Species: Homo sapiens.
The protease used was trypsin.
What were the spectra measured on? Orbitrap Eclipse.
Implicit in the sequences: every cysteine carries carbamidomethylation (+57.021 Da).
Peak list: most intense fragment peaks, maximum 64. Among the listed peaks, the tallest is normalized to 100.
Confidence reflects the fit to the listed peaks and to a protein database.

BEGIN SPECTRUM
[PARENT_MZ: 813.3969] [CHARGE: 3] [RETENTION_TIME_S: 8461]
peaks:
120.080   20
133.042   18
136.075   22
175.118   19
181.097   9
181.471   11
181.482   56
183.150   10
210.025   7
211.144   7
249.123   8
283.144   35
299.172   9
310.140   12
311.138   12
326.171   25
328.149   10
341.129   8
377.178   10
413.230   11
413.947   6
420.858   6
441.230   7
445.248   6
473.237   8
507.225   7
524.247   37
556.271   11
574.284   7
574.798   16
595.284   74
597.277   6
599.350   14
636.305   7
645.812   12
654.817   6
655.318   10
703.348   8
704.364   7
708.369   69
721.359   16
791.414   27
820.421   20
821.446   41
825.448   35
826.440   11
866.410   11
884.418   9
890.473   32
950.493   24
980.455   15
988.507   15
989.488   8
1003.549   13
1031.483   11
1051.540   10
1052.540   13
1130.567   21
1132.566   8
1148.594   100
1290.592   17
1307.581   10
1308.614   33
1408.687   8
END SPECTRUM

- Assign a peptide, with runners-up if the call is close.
  1. FYPLDFTFVCPTEIIAFSDR, probability 0.99

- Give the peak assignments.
  immonium F 120.080; immonium C(cam) 133.042; immonium Y 136.075; y1 175.118; int. PL-CO 183.150; int. PL 211.144; int. FT 249.123; a2 283.144; int. PTE-H2O 310.140; b2 311.138; int. PLD 326.171; int. PTE 328.149; y3 377.178; int. PLDF 473.237; y4-NH3 507.225; y4 524.247; int. PLDFT 574.284; y10^2+ 574.798; y5 595.284; b5 636.305; y11-H2O^2+ 645.812; y11^2+ 654.817; y11^2+ M+1 655.318; y6 708.369; int. PLDFTF 721.359; y7 821.446; b7-H2O 866.410; b7 884.418; y8 950.493; b8 1031.483; y9 1051.540; y9 M+1 1052.540; b9 1130.567; y10 1148.594; b10 1290.592; y11 1308.614